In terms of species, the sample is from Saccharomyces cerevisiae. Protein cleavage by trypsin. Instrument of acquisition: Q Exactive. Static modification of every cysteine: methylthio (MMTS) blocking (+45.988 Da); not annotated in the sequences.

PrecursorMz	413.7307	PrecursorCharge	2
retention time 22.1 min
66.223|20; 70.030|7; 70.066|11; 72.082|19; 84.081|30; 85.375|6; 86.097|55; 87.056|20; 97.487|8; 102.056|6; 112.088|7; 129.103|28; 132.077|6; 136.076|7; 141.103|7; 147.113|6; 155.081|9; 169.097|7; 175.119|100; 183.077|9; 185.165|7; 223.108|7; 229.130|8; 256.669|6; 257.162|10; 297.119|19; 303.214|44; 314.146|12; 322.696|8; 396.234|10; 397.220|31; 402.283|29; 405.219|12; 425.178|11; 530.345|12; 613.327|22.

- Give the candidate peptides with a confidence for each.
  [Gln->pyro-Glu]-QANQVKR (confidence 99%)

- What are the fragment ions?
  72.082 immonium V | 84.081 immonium K-NH3 | 87.056 immonium N | 112.088 immonium R-NH3 | 155.081 a2 | 175.119 y1 | 183.077 b2 | 257.162 y4-NH3++ | 297.119 b3 | 303.214 y2 | 314.146 internal ANQ | 322.696 y5++ | 402.283 y3 | 405.219 precursor-NH3++ | 425.178 b4 | 530.345 y4

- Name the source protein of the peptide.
  Small ribosomal subunit protein eS1B (RPS1B, P23248), residues 146 to 152; number of other genes with the same peptide: 1.

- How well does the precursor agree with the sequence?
  The calculated value is m/z 413.7301, and the resulting error is +1.4 ppm.

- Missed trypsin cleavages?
  Cleavage did not occur after K6; the total is 1.